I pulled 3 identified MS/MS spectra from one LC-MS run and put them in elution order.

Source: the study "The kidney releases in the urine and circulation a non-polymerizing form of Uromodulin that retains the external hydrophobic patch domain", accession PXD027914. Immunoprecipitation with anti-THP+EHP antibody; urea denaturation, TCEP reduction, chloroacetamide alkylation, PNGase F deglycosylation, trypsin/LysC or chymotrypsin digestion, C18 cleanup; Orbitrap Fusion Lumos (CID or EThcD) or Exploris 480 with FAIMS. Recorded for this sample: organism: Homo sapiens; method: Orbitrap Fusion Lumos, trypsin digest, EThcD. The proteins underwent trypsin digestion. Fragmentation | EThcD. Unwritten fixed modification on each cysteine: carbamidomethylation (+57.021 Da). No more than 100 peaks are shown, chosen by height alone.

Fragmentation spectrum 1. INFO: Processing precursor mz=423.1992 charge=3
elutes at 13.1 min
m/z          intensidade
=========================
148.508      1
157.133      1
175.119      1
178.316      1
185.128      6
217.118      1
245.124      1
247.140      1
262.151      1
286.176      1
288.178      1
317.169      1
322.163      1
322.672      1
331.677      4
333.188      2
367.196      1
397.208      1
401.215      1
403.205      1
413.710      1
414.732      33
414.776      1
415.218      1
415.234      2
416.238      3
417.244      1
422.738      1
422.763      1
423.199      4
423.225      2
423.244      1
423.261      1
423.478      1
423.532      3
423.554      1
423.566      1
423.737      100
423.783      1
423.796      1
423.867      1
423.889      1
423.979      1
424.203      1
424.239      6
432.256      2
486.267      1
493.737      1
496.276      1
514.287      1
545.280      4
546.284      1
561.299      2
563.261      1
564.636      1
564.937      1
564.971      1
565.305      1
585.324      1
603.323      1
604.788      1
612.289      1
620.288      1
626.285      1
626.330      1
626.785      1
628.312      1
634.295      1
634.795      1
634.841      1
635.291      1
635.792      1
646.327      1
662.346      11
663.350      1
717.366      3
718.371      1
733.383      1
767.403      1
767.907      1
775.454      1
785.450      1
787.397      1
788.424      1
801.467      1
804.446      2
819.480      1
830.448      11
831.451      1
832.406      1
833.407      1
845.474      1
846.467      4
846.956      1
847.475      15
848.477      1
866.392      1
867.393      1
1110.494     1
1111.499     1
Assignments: y1 +R 175.119, z2 +YR 322.163, z6 866.392, c2 +NR 288.178, c3 +D 403.205, c6 +KWD 832.406, c8 +DY 1110.494, prec^3 423.199, prec^2 634.295, c6 13C 833.407, z6 13C 867.393, c8 13C 1111.499
Best hit: NRDKWDDYR, probability 90%
Modifications: none | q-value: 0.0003 | Neutral mass: 1266.576 Da | Order not fixed by the main ion series: N1-R2, K4-D6

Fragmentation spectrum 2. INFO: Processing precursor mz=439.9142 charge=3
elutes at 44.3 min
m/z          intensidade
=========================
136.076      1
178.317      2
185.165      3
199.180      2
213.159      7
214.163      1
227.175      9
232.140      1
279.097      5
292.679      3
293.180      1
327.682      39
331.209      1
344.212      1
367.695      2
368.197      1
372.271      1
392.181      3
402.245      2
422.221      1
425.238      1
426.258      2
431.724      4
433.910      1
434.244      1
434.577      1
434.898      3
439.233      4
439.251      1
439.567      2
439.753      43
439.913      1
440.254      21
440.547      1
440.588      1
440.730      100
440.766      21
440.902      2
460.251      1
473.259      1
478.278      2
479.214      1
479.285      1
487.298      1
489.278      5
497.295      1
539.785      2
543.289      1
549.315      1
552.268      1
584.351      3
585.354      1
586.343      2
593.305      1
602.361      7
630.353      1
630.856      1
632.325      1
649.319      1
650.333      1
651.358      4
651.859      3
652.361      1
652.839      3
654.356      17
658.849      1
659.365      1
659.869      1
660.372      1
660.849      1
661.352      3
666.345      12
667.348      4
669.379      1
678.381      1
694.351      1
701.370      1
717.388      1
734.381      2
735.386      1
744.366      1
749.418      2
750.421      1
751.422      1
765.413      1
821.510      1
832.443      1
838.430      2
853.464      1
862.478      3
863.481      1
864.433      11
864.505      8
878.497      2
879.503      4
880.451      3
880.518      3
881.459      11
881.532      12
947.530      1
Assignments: y4 487.298, y5 +P 584.351, y5^2 292.679, z6 669.379, z7 +Y 832.443, b6 734.381, b6^2 367.695, c3 +VRV 372.271, c8 947.530, prec-18^3 433.910, prec^3 439.913, prec^2 659.365, imm. Y 136.076, y5^2 13C 293.180, b6^2 13C 368.197, prec-18^3 13C 434.244, prec-18^3 13C2 434.577, y5 13C 585.354, prec^2 13C 659.869, prec^2 13C2 660.372, b6 13C 735.386
Best hit: VRVDYTPVNVR, probability 90%
Modifications: none | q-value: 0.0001 | Neutral mass: 1316.721 Da | Order not fixed by the main ion series: V1-V3, N9-R11
Apparently also in the isolation window: YDLSAVGR (2+, m/z 440.73): y2 232.140, b2 279.097, y3 331.209, b3 392.181, y4 402.245, b4 479.214, y5 489.278, y6 602.361, b6 649.319, y7 717.388

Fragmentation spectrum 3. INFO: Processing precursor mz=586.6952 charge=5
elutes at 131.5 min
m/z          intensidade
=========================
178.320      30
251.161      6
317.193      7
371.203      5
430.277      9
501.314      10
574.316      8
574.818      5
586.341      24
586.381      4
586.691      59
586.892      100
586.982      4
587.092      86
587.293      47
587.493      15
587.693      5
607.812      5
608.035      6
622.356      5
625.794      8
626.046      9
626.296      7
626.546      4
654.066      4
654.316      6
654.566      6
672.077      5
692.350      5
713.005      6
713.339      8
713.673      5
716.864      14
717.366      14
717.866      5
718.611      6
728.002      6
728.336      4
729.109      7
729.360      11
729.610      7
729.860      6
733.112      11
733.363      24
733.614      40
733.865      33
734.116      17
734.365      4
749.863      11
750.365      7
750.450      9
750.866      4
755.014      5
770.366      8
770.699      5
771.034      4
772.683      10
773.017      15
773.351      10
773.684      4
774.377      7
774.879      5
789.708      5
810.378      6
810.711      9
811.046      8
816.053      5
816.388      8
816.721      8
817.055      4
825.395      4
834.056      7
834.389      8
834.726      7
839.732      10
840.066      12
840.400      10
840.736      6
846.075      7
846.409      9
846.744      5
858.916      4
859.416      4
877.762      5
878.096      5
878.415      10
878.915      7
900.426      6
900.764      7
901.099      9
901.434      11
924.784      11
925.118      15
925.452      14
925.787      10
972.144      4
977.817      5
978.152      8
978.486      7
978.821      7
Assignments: y3 +AAR 317.193, y4 +L 430.277, y5 +A 501.314, y5^2 251.161, y10^2 574.316, z12^2 692.350, z13^2 +D 749.863, z15^2 +AF 858.916, z20^3 770.366, z23^3 +AVG 846.075, b20^3 772.683, b21^3 +I 810.378, b22^3 +A 834.056, c6 622.356, c7 +K 750.450, c11^2 607.812, c13^2 +AF 716.864, c14^2 +D 774.377, c16^2 +HD 900.426, c21^3 816.053, c22^3 +A 839.732, c25^3 +LAA 924.784, b15-18^2 825.395, prec^5 586.691, prec^4 733.112, y10^2 13C 574.818, prec^5 13C 586.892, prec^5 13C2 587.092, prec^5 13C3 587.293, c13^2 13C 717.366, c13^2 13C2 717.866, prec^4 13C 733.363, prec^4 13C2 733.614, prec^4 13C3 733.865, z13^2 13C 750.365, z13^2 13C2 750.866, z20^3 13C 770.699, z20^3 13C2 771.034, b20^3 13C 773.017, b20^3 13C2 773.351, b20^3 13C3 773.684, c14^2 13C 774.879, b21^3 13C 810.711, b21^3 13C2 811.046, c21^3 13C 816.388, c21^3 13C2 816.721, c21^3 13C3 817.055, b22^3 13C 834.389, b22^3 13C2 834.726, c22^3 13C 840.066, c22^3 13C2 840.400, c22^3 13C3 840.736, z23^3 13C 846.409, z23^3 13C2 846.744, z15^2 13C 859.416, c25^3 13C 925.118, c25^3 13C2 925.452, c25^3 13C3 925.787
Best hit: LTYAVGKDPDHAFDHDWFEAIALAAR, probability 90%
Modifications: none | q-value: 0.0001 | Neutral mass: 2928.440 Da | Order not fixed by the main ion series: L1-Y3, A4-G6, D8-H11, A12-F13, H15-D16, W17-A20